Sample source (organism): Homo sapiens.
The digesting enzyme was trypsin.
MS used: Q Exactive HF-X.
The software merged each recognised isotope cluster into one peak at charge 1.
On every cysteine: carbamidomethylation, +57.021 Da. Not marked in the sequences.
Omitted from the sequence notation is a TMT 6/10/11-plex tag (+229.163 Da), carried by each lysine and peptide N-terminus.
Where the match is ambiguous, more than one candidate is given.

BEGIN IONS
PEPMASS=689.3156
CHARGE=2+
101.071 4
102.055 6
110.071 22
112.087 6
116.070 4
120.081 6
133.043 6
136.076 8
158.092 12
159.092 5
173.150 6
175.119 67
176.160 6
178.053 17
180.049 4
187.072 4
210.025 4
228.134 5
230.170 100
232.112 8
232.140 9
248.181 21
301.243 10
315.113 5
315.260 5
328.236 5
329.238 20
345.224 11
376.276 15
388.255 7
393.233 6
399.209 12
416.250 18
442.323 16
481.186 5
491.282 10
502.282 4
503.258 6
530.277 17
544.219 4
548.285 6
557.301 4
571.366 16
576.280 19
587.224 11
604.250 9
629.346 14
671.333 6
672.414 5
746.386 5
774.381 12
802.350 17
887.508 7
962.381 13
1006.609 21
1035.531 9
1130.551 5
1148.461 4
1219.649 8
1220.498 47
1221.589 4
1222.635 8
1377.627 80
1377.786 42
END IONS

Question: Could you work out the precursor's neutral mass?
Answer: 1376.617 Da, calculated as (m/z − 1.00728) × 2.

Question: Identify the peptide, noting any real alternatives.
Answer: WCPTPGCDR (98%)

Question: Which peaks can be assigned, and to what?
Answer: immonium R-17 at 112.087, immonium C(cam) at 133.043, y1-17 at 158.092, immonium W at 159.092, y1 at 175.119, cleaved tag at 230.170, PGC internal at 315.113, a1 at 388.255, b1 at 416.250, a2 at 548.285, b2 at 576.280, y5-17 at 587.224, y5 at 604.250, a4 at 746.386, b4 at 774.381, y7 at 802.350, y8 at 962.381, parent at 1377.627

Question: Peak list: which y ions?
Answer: y1, y5, y7 and y8.

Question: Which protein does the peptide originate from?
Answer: Ankyrin repeat and IBR domain-containing protein 1 (ANKIB1, Q9P2G1), residues 421 to 429.

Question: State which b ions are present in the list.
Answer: b1, b2 and b4.

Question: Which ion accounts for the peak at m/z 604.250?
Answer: mz=604.250; ion=y5; description=the last 5 residues (PGCDR), charge 1+